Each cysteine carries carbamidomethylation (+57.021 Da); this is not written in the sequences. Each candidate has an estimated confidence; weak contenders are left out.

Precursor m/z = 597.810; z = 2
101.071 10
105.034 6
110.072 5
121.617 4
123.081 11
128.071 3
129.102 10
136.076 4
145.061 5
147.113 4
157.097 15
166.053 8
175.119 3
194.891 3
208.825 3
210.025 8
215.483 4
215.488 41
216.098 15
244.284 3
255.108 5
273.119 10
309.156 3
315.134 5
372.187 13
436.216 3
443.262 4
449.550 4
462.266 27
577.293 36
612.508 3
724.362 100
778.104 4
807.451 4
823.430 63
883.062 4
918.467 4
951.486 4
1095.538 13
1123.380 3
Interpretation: VGSQVFDSSLR (0.99)
Modified residues: none
Formula: C51H83N15O18
Theoretical neutral mass: 1193.6041 Da
Matched intensity: 69%
Bond coverage: 8 of 10
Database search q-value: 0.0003
Protein: ATP synthase subunit delta (atpH, P27180)
Position in protein: 161-171
Organism: Synechocystis sp.
Peak identities:
175.119: y1 +R
462.266: y4 +SSL
577.293: y5 +D
724.362: y6 +F
823.430: y7 +V
951.486: y8 +Q
1095.538: y10 +GS
157.097: b2 +VG
372.187: b4 +SQ
129.102: a2
145.061: internal-GS
216.098: internal-SQ
255.108: internal-GSQ-H2O
273.119: internal-GSQ
101.071: immonium Q

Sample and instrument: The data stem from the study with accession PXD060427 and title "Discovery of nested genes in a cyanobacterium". In terms of species, the sample is from Synechocystis sp. PCC 6803. Digest: trypsin. The peptides were measured on Q Exactive HF. Multiply charged fragments may be listed at their singly charged m/z, since the data were charge-deconvoluted.